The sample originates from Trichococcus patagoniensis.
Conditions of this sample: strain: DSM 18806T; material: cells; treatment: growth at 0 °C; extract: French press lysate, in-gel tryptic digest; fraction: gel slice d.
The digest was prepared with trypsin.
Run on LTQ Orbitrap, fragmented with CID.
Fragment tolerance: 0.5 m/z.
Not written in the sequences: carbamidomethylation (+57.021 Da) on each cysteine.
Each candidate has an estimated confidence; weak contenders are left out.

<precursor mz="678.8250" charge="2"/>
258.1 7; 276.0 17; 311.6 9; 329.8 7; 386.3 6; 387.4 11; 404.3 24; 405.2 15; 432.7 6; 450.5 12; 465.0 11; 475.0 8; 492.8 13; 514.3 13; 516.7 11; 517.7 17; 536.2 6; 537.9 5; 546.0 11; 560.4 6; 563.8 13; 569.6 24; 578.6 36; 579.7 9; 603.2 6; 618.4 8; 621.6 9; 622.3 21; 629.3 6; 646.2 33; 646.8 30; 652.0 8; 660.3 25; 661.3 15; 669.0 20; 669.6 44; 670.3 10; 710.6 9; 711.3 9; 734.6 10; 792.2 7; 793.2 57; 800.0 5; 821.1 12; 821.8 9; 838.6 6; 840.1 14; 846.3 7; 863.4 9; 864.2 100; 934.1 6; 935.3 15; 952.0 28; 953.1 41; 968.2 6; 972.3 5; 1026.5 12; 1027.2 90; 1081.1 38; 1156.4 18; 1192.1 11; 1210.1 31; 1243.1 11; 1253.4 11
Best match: LSEYAM(ox)Q(deam)LQEK
Chance of being right: 80%
Lower-ranked matches: LSEYAM(ox)QLQ(deam)EK, 15%
Protein match: Small ribosomal subunit protein uS4 (rpsD, A0A2T5IR70)
Position in protein: 44-54
Assigned peaks, assuming the first: y2-H2O+ = 258.1, y2+ = 276.0, b3+ = 329.8, y7++ = 432.7, a4+ = 465.0, b4-H2O+ = 475.0, b4+ = 492.8, y8++ = 514.3, a5+ = 536.2, b5-H2O+ = 546.0, y9++ = 578.6, y10++ = 622.3, y5+ = 646.2, p-H2O++ = 669.6, b6+ = 711.3, y6+ = 793.2, b7+ = 840.1, y7-H2O+ = 846.3, y7+ = 864.2, b8-H2O+ = 935.3, b8+ = 953.1, y8+ = 1027.2, b9+ = 1081.1, y9+ = 1156.4, b10+ = 1210.1, y10+ = 1243.1